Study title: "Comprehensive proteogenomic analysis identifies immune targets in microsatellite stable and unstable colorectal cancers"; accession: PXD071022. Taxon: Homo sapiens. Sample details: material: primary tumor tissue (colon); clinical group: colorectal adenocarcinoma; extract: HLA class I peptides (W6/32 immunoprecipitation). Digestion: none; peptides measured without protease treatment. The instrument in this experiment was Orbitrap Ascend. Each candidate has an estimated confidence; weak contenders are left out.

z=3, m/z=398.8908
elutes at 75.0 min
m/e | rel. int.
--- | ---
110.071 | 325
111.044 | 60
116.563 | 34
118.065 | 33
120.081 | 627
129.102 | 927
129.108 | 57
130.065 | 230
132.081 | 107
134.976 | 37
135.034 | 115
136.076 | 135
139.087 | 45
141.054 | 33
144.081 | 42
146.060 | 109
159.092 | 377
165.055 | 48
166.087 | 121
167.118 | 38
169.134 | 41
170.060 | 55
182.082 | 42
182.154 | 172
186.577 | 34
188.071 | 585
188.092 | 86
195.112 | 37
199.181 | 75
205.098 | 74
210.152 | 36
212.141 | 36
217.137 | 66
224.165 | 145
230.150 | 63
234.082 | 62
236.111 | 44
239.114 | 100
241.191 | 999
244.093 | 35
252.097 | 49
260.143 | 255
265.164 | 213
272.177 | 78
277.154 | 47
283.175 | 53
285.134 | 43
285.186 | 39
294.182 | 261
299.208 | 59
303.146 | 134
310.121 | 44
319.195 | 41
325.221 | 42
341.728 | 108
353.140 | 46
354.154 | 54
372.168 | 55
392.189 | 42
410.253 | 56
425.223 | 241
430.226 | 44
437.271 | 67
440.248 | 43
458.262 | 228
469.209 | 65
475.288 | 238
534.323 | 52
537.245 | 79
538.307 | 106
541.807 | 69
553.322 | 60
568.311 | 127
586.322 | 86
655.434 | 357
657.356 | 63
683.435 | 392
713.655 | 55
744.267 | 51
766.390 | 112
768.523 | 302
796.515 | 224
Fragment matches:
- y1, 166.09
- y2, 294.18
- y3, 425.22
- y4, 538.31
- b2, 230.15
- b4, 458.26
- b5, 586.32
- b6, 657.36
- y2-NH3, 277.15
- b2-H2O, 212.14
- b3-H2O, 325.22
- b4-H2O, 440.25
- b5-H2O, 568.31
- imm. F, 120.08
Leading candidate: KTLDQAIMKF
Chance of being right: 99%
Molecular formula: C54H91N13O15S
Intensity explained: 19%
Backbone bonds with an ion: 7 of 9
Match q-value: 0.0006
Protein match: DNA repair protein RAD50 (RAD50, Q92878)
Measured neutral mass: 1193.651 Da